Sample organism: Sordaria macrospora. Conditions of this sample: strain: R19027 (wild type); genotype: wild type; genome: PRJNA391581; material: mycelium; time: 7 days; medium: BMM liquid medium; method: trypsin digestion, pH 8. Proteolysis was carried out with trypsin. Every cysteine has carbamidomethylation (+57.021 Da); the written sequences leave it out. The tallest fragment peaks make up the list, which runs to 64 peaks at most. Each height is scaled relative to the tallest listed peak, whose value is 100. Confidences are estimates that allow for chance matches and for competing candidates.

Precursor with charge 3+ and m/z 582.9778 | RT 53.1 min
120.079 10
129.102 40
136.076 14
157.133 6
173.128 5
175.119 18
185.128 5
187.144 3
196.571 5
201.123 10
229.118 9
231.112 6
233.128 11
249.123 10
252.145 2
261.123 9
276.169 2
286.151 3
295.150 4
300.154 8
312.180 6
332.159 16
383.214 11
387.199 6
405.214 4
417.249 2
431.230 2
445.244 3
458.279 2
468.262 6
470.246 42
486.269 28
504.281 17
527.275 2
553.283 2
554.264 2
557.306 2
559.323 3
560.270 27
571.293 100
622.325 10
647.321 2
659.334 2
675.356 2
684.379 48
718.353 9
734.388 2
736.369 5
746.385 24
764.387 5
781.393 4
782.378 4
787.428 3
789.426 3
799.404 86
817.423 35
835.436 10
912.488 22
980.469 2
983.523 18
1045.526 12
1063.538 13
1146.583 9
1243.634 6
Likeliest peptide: EFKVPYALDITSAHR (0.99)
PTMs: none
Molecular formula: C80H123N21O23
Monoisotopic mass: 1745.9101 Da
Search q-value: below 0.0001
Taxon: Sordaria macrospora
Observed mass: 1745.912 Da
Order not shown by the fragments: E1-K3
Ions assigned:
120.079 10 imm(F)
129.102 40 ?
136.076 14 imm(Y)
157.133 6 internal AL-28
173.128 5 ?
175.119 18 y1
185.128 5 internal AL
187.144 3 ?
196.571 5 ?
201.123 10 internal LD-28
229.118 9 internal LD
231.112 6 ?
233.128 11 internal PY-28
249.123 10 a2
252.145 2 ?
261.123 9 internal PY
276.169 2 internal FK
286.151 3 y5(2+)
295.150 4 y2-17
300.154 8 internal ALD
312.180 6 y2
332.159 16 internal PYA
383.214 11 y3
387.199 6 b3-18
405.214 4 b3
417.249 2 ?
431.230 2 internal VPYA
445.244 3 internal PYAL
458.279 2 ?
468.262 6 ?
470.246 42 y4
486.269 28 b4-18
504.281 17 b4
527.275 2 ?
553.283 2 y5-18
554.264 2 y5-17
557.306 2 ?
559.323 3 ?
560.270 27 internal PYALD
571.293 100 y5
622.325 10 y11(2+)
647.321 2 ?
659.334 2 ?
675.356 2 ?
684.379 48 y6
718.353 9 ?
734.388 2 ?
736.369 5 ?
746.385 24 b6-18
764.387 5 b6
781.393 4 y7-18
782.378 4 y7-17
787.428 3 ?
789.426 3 ?
799.404 86 y7
817.423 35 b7-18
835.436 10 b7
912.488 22 y8
980.469 2 ?
983.523 18 y9
1045.526 12 b9-18
1063.538 13 b9
1146.583 9 y10
1243.634 6 y11